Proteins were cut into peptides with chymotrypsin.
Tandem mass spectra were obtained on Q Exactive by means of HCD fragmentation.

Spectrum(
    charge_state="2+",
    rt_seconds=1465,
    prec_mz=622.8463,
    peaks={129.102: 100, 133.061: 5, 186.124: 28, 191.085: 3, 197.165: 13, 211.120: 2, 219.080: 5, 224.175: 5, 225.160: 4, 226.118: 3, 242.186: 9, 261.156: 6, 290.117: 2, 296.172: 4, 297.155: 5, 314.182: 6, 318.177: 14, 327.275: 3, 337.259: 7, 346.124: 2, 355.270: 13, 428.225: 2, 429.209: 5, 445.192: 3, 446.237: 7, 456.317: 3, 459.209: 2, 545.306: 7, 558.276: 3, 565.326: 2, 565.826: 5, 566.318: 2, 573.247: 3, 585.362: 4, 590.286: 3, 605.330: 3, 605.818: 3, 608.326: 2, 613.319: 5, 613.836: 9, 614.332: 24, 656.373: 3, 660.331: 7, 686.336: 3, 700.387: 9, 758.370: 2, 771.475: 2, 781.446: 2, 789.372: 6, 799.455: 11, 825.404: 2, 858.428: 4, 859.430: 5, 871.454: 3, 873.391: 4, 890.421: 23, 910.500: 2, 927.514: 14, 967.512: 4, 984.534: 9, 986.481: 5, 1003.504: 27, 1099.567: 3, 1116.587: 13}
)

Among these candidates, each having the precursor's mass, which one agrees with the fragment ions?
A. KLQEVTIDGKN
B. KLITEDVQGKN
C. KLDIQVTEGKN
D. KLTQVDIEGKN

B, i.e. KLITEDVQGKN.

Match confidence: 0.99
Fragment matches:
m/z 133.061: y1
m/z 186.124: int GK
m/z 224.175: b2-H2O
m/z 225.160: b2-NH3
m/z 242.186: b2
m/z 261.156: y2
m/z 314.182: int QGK
m/z 318.177: y3
m/z 327.275: a3
m/z 337.259: b3-H2O
m/z 346.124: int TED
m/z 355.270: b3
m/z 428.225: y4-H2O
m/z 429.209: y4-NH3
m/z 445.192: int TEDV
m/z 446.237: y4
m/z 456.317: b4
m/z 459.209: int ITED
m/z 545.306: y5
m/z 585.362: b5
m/z 613.836: precursor-H2O++
m/z 614.332: precursor-NH3++
m/z 660.331: y6
m/z 700.387: b6
m/z 781.446: b7-H2O
m/z 789.372: y7
m/z 799.455: b7
m/z 873.391: y8-NH3
m/z 890.421: y8
m/z 927.514: b8
m/z 967.512: b9-NH3
m/z 984.534: b9
m/z 986.481: y9-NH3
m/z 1003.504: y9
m/z 1099.567: y10-NH3
m/z 1116.587: y10